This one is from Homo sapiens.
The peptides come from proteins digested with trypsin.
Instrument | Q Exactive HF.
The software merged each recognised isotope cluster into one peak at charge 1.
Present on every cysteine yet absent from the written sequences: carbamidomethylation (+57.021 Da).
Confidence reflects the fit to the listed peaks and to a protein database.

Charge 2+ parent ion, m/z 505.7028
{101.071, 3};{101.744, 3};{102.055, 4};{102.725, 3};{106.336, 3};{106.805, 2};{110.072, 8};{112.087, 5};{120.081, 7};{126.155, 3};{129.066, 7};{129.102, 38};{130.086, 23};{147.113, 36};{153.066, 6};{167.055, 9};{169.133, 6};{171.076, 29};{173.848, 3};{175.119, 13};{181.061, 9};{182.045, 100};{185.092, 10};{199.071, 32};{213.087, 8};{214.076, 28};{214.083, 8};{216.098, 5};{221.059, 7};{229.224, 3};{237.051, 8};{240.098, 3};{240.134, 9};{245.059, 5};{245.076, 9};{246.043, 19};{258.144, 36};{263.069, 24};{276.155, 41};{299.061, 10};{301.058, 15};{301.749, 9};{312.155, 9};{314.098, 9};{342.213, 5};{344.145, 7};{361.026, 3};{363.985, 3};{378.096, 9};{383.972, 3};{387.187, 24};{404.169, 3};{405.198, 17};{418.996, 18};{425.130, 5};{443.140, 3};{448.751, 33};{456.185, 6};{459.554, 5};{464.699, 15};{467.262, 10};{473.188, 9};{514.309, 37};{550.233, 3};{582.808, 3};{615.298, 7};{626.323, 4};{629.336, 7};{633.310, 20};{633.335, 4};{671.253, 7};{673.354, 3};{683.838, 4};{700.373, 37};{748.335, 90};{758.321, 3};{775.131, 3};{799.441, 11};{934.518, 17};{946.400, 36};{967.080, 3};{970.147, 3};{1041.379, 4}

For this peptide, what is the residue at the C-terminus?
Lysine, i.e. K.

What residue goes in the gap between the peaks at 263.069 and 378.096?
Delta = 115.027; match: aspartate (D) (residue mass 115.027).

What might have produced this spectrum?
DM(+15.99)DEVEEK, 99%

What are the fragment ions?
748.335 y6, 276.155 y2, 129.102 y1-H2O, 258.144 y2-H2O, 147.113 y1, 199.071 b2-CH4SO, 263.069 b2, 387.187 y3-H2O, 130.086 y1-NH3, 633.310 y5, 405.198 y3, 314.098 b3-CH4SO, 378.096 b3, 473.188 int. DEVE, 615.298 y5-H2O, 344.145 int. DEV, 671.253 b6-CH4SO, 245.059 b2-H2O, 102.055 Imm-E, 443.140 b4-CH4SO

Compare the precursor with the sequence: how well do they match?
The m/z should be 505.7028 in theory, so the error is 0.0 ppm.

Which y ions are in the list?
y1, y2, y3, y5 and y6.

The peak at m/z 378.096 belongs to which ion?
The peak at m/z 378.096 comes from b3, that is, the first 3 residues (DMD), charge 1+.

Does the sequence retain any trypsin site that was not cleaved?
Missed cleavages: none.